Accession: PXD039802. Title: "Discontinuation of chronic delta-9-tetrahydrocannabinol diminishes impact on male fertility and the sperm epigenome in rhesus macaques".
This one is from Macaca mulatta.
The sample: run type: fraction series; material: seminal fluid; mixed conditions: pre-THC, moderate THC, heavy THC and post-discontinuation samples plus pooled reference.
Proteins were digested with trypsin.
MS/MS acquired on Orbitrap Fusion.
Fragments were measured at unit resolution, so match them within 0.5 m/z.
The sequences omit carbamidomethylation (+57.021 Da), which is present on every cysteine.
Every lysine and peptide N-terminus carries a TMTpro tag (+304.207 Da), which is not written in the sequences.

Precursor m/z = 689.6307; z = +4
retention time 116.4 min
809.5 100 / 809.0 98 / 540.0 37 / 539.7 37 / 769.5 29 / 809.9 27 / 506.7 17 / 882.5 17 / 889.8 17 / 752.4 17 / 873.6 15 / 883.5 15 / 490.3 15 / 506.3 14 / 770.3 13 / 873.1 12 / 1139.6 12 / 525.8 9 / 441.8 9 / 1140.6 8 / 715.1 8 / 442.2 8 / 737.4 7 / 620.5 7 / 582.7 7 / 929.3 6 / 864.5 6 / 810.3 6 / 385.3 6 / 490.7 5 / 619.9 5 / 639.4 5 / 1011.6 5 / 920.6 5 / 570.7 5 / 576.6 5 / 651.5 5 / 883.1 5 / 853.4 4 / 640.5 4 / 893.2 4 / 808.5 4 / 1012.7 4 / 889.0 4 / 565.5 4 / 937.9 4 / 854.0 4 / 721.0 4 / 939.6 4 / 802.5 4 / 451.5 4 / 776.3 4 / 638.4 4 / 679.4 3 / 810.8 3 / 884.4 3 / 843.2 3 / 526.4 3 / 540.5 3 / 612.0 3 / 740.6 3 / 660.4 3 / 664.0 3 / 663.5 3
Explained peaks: y5++ at 490.3 | y6++ at 525.8 | y8++ at 639.4 | y11++ at 809.5 | y11+++ at 540.0 | y12++ at 873.1 | b2 at 638.4 | b3 at 769.5 | b4 at 882.5 | b4++ at 441.8 | b5 at 1011.6 | b5++ at 506.3 | b6 at 1139.6 | b3 isotope at 770.3 | b5 isotope at 1012.7 | b6 isotope at 1140.6
Candidates:
1. WFMLEQPEIQVAHFPFK (confident)
Molecular formula: C121[13C]14H197N25[15N]4O30S
Theoretical neutral mass: 2754.4853 Da
Precursor mass error: +3.0 ppm
Bonds covered: 8 of 16
Measured neutral mass: 2754.494 Da